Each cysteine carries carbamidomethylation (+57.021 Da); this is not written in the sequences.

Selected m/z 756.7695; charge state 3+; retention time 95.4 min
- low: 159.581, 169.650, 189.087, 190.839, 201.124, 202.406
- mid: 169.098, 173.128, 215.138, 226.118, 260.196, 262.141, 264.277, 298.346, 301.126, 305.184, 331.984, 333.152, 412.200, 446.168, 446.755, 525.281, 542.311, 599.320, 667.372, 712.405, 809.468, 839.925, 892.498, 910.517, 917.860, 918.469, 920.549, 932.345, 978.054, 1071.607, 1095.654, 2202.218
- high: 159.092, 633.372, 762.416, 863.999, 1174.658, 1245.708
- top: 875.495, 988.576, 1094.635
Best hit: KWNLPAVTIAWLLETARTGK
How sure: confident, 99%
Theoretical neutral mass: 2267.2790 Da | Error: +3.4 ppm | Share of listed intensity explained: 75% | Bond coverage: 11 of 19 | Observed mass: 2267.287 Da | Residues whose order the peaks leave open: K1-N3, P5-V7, T15-R17, T18-K20
Labelled peaks:
159.092 immonium W
169.098 int PA
173.128 int VT-CO
201.124 int VT
215.138 int TI
305.184 y3
412.200 b3-NH3
446.755 b8-H2O^2+
525.281 b4-NH3
542.311 b4
633.372 y6
762.416 y7
809.468 b7
863.999 y16^2+
875.495 y8
892.498 b8-H2O
910.517 b8
920.549 y17^2+
988.576 y9
1094.635 b10
1174.658 y10
1245.708 y11

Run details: The specimen is from Homo sapiens. Experimental condition: strain: U2OS; treatment: hydroxyurea; time: 24 h; extract: His10-SUMO-2 conjugate purification (denaturing). Cleavage enzyme: trypsin. Fragmentation used: HCD.